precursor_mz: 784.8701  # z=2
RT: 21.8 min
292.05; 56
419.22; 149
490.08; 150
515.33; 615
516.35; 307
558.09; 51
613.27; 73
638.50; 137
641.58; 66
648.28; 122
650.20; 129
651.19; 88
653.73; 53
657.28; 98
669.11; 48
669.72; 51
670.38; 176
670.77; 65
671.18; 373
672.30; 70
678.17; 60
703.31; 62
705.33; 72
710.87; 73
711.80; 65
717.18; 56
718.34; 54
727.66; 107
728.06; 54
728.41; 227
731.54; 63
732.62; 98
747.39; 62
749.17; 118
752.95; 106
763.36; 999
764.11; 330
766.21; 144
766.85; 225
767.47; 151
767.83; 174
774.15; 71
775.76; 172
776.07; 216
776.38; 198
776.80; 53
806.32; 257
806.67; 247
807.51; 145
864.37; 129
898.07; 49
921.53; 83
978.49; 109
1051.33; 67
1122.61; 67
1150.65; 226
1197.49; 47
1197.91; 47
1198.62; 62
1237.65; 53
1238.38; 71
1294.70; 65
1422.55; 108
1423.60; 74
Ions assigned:
419.22  y4
490.08  y5
648.28  b5
705.33  y7
763.36  b6
776.07  prec-H2O²⁺
806.32  y8
864.37  b7
921.53  y9
978.49  b8
1150.65  b10
1197.49  y11
1237.65  b11
1294.70  b12
1422.55  b13
1423.60  b13 iso1
Interpretation: SQRFEDTNTASGQK
Confidence in the match: very high, 99%
Chemical formula: C63H101N21O26
Error: +1.9 ppm
Matched intensity: 33%
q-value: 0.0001
Source protein: Peptidyl-prolyl cis-trans isomerase CYP21-4 (CYP21-4, Q9C835)
Precursor neutral mass: 1567.726 Da

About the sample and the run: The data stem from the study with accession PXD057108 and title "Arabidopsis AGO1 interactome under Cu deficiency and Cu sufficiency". The specimen is from Arabidopsis thaliana. Conditions of this sample: strain: Col-0; material: seedlings; time: 12 days growth; extract: Strep-Tactin affinity purification of TST-AGO1 complexes. Digestion enzyme: trypsin. Precursors were fragmented using CID; instrument: Orbitrap Fusion. Fragment masses are of low resolution, good to about 0.5 m/z.